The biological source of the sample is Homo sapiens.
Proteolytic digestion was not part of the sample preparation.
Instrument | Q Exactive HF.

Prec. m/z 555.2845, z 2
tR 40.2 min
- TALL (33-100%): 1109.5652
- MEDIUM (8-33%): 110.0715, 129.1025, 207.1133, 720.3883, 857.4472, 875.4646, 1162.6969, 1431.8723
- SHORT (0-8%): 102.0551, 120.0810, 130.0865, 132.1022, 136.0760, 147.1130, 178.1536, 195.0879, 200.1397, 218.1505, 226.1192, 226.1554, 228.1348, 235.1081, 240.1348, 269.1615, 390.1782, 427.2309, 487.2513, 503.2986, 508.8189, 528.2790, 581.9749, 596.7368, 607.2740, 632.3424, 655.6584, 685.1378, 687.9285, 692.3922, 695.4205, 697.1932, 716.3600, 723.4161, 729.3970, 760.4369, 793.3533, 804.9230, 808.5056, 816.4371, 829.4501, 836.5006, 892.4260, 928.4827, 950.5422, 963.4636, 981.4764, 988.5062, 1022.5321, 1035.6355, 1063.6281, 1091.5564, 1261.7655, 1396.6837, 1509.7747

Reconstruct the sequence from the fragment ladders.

A neutral mass of 1108.554 Da follows from the precursor at m/z 555.2845 with charge 2+.

The y series is read from the C-terminus and starts from water plus a proton (19.018):
y1 147.1130: +128.0952 = K
y2 218.1505: +71.0375 = A
y4 503.2986: +285.1481 = possibly E + R, or V + W (order not shown)
y5 632.3424: +129.0438 = E
y6 760.4369: +128.0945 = K
y7 875.4646: +115.0277 = D
y8 1022.5321: +147.0675 = F
Between the last y ion and the whole peptide (MH+): 87.03 = S

b series | from N-terminus | start H+ (1.007):
b2 235.1081: +234.1008 = possibly A + Y, or F + S, or H + P (order not shown)
b ion 607.2740: +372.1659 = a gap consistent with W + W
b ion 793.3533: +186.0793 = W
b ion 892.4260: +99.0727 = V
b ion 963.4636: +71.0376 = A
End of the b ladder to MH+ - H2O: 128.09 = K

The matched sequence, SFDKEWVAK, has a theoretical mass of 1108.555 Da.

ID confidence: 99%
What each peak is:
E immonium	102.0551
F immonium	120.0810
y1-H2O	129.1025
y1-NH3	130.0865
y1	147.1130
y2-H2O	200.1397
a2	207.1133
y2	218.1505
b2	235.1081
y4	503.2986
b5	607.2740
y5	632.3424
y6	760.4369
b6	793.3533
y7-H2O	857.4472
y7	875.4646
b7	892.4260
b8	963.4636
y8	1022.5321
prec	1109.5652